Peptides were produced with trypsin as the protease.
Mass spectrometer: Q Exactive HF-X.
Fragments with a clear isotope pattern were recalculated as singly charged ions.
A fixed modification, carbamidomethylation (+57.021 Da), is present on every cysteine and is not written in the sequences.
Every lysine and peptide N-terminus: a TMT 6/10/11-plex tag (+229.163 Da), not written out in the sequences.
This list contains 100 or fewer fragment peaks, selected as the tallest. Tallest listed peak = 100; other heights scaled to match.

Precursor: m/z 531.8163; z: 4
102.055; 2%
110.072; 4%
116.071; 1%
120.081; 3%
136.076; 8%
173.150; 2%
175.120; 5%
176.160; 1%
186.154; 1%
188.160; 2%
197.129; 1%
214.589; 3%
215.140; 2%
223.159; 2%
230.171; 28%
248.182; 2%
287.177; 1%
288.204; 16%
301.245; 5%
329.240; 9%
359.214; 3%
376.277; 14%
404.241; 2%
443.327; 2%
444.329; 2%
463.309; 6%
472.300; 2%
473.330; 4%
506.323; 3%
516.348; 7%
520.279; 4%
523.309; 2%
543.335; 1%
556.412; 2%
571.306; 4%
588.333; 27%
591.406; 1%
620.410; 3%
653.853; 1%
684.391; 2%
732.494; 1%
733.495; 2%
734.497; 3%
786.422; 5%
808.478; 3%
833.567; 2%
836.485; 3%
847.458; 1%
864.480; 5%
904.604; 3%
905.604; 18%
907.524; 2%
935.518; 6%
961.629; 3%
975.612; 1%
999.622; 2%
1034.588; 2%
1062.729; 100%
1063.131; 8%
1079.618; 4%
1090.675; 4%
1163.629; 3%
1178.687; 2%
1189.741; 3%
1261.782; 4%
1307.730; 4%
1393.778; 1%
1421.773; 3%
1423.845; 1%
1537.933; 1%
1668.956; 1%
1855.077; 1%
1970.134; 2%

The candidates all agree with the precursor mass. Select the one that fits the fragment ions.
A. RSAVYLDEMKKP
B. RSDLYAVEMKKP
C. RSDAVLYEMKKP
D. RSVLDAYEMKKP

The answer is RSDLYAVEMKKP, option B. Ion matches (b and y): 6 for A, 11 for B, 7 for C and 6 for D.

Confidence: confident
Peaks accounted for:
m/z 102.055: immonium E
m/z 116.071: y1+
m/z 136.076: immonium Y
m/z 230.171: tag ion
m/z 473.330: y2+
m/z 571.306: b3-NH3+
m/z 588.333: b3+
m/z 684.391: b4-NH3+
m/z 836.485: a5+
m/z 847.458: b5-NH3+
m/z 864.480: b5+
m/z 907.524: a6+
m/z 935.518: b6+
m/z 961.629: y4+
m/z 1034.588: b7+
m/z 1090.675: y5+
m/z 1163.629: b8+
m/z 1189.741: y6+
m/z 1423.845: y8+